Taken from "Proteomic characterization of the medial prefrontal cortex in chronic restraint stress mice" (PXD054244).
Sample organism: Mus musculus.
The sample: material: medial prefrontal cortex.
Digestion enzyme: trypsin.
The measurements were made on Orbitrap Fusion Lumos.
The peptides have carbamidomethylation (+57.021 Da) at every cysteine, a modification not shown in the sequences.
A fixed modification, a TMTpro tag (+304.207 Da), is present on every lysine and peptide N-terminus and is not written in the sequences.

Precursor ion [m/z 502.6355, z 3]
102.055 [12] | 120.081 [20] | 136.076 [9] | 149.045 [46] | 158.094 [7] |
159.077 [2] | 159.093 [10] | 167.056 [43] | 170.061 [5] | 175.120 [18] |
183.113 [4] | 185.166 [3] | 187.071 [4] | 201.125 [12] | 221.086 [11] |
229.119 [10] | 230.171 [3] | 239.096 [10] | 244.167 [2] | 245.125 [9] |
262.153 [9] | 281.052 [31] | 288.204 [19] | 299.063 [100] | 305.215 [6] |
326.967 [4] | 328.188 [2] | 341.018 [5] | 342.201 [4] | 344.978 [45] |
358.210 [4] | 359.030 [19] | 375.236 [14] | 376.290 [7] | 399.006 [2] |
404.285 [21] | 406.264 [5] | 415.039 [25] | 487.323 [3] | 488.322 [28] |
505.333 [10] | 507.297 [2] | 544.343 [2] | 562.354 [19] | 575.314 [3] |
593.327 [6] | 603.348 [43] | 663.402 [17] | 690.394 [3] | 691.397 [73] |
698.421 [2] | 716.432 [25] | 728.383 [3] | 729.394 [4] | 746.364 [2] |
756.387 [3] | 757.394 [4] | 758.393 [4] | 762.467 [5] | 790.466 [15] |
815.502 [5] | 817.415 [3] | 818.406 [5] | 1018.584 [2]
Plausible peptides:
1. VTGEVLDILSR, 99%
Chemical formula: C60[13C]7H117N15[15N]2O21; Calculated mass: 1504.8785 Da; Intensity explained: 42%; Cleavages seen: 10 of 10; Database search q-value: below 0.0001; Measured neutral mass: 1504.885 Da; Order not shown by the fragments: none
Fragment matches: 175.120 is y(1), 262.153 is y(2), 375.236 is y(3), 488.322 is y(4), 603.348 is y(5), 716.432 is y(6), 815.502 is y(7), 404.285 is b(1), 505.333 is b(2), 562.354 is b(3), 691.397 is b(4), 790.466 is b(5), 1018.584 is b(7), 158.094 is y(1)-17, 245.125 is y(2)-17, 358.210 is y(3)-17, 698.421 is y(6)-18, 487.323 is b(2)-18, 544.343 is b(3)-18, 376.290 is a(1), 663.402 is a(4), 762.467 is a(5), 328.188 is int. VLD, 342.201 is int. EVL, 102.055 is Imm-E, 305.215 is cleaved tag